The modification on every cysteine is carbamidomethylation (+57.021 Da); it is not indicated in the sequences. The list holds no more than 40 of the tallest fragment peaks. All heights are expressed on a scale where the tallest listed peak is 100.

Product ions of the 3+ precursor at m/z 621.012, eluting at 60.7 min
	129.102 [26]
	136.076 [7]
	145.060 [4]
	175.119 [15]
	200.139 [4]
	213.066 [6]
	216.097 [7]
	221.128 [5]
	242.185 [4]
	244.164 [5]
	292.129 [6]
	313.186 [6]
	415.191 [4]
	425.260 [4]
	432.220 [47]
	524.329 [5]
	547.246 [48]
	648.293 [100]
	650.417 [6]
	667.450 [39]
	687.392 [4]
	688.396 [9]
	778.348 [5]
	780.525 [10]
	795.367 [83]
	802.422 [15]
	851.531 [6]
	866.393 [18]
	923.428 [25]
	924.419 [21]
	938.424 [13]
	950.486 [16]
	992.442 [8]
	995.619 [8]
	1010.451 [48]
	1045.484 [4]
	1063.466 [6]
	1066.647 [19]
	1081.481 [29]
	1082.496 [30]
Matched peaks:
175.119,y1
432.220,y3
547.246,y4
648.293,y5
795.367,y6
866.393,y7
923.428,y8
1010.451,y9
1081.481,y10
242.185,b2
667.450,b6
780.525,b7
995.619,b10
1066.647,b11
415.191,y3-NH3
778.348,y6-NH3
992.442,y9-H2O
1063.466,y10-H2O
650.417,b6-NH3
216.097,int(ASG)
313.186,int(VVN)
Best candidate: IKVVNLLASGAFTDQER, high, 98%
PTMs: none
Molecular formula: C82H137N23O26
Cleavages seen: 11 of 16
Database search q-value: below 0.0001
Source protein: ECM29 protein (SMACR_01454, A0A8S8ZUE5)
Organism: Sordaria macrospora
Neutral mass: 1860.014 Da
Order not shown by the fragments: I1-K2, V3-L6, Q15-E16
Apparently also in the isolation window: SGFFDYVHLR, charge 2, m/z 620.81; its peaks: b2 145.060, b3 292.129, y3 425.260, y4 524.329, y5 687.392, y6 802.422

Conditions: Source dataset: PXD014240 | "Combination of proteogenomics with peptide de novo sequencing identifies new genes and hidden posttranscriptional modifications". Source organism: Sordaria macrospora. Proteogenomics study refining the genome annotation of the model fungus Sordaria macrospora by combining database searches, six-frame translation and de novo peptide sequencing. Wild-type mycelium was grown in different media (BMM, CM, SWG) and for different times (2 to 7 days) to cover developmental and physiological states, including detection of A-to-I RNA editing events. Experimental condition: strain: R19027 (wild type); genotype: wild type; genome: PRJNA391581; material: mycelium; time: 7 days; medium: BMM liquid medium; method: trypsin digestion, pH 8. The proteins had been digested by trypsin.